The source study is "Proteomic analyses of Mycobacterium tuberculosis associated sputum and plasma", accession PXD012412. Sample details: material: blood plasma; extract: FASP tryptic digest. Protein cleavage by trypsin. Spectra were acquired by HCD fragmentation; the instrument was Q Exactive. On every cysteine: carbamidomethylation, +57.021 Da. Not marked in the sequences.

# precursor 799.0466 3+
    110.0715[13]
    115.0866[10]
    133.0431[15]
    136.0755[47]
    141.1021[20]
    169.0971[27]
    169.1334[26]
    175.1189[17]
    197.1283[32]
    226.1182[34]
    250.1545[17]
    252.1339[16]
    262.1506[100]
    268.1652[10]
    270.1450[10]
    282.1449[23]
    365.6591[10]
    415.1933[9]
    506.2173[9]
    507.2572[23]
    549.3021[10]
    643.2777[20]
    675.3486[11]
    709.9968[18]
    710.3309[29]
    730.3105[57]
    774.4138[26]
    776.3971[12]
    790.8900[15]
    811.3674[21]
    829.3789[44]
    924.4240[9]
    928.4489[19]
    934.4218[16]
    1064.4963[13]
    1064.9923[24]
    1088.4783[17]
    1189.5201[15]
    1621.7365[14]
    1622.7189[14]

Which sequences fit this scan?
VPAPPSPQPATYTCVVSHEDSR (99%)

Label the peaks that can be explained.
175.1189 -> y1, 262.1506 -> y2, 506.2173 -> y4, 643.2777 -> y5, 730.3105 -> y6, 365.6591 -> y6(2+), 829.3789 -> y7, 415.1933 -> y7(2+), 928.4489 -> y8, 1088.4783 -> y9, 1189.5201 -> y10, 1621.7365 -> y14, 811.3674 -> y14(2+), 1064.4963 -> y19(2+), 709.9968 -> y19(3+), 197.1283 -> b2, 268.1652 -> b3, 549.3021 -> b6, 774.4138 -> b8, 250.1545 -> b3-H2O, 169.1334 -> a2, 141.1021 -> internal PA-CO, 169.0971 -> internal PA, 226.1182 -> internal PQ, 252.1339 -> internal PAT-H2O, 270.1450 -> internal PAT, 282.1449 -> internal PPS, 507.2572 -> internal PPSPQ, 110.0715 -> imm(H), 133.0431 -> imm(C(cam)), 136.0755 -> imm(Y), 710.3309 -> y19(3+) 13C, 1064.9923 -> y19(2+) 13C